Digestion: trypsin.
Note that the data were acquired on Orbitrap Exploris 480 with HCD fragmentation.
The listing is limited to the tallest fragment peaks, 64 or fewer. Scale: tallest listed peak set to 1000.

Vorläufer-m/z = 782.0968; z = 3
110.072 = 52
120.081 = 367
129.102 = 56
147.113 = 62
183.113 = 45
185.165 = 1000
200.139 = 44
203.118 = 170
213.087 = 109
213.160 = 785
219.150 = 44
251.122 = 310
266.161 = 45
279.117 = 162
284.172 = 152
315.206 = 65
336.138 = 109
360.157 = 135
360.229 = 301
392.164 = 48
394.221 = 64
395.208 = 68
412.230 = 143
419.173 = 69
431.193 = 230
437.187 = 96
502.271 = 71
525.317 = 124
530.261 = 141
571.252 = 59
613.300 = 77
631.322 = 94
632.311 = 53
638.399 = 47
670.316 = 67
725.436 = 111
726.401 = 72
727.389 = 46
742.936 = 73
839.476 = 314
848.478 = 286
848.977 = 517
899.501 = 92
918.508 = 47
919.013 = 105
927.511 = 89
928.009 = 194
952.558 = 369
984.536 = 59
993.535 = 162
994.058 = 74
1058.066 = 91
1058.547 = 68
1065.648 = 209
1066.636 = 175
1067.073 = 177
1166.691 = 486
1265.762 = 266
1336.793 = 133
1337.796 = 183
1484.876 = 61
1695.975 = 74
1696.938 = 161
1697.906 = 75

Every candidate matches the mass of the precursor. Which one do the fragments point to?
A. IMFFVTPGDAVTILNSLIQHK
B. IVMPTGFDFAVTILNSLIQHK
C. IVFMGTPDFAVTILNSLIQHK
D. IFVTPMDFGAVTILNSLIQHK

C

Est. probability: 99%
Fragment ions: 147.113 y1 +K, 284.172 y2 +H, 412.230 y3 +Q, 525.317 y4 +I, 638.399 y5 +L, 725.436 y6 +S, 839.476 y7 +N, 952.558 y8 +L, 1065.648 y9 +I, 1166.691 y10 +T, 1265.762 y11 +V, 1336.793 y12 +A, 848.478 y15^2 +PDF, 927.511 y17^2 +GT, 213.160 b2 +IV, 360.229 b3 +F, 129.102 y1-18, 266.161 y2-18, 394.221 y3-18, 395.208 y3-17, 918.508 y17-18^2, 631.322 b6-18, 185.165 a2, 213.087 int. PD, 251.122 int. FM-28, 279.117 int. FM, 336.138 int. FMG, 360.157 int. PDF, 431.193 int. PDFA, 437.187 int. FMGT, 530.261 int. PDFAV, 110.072 H immonium, 120.081 F immonium, 848.977 y15^2 13C, 928.009 y17^2 13C, 1337.796 y12 13C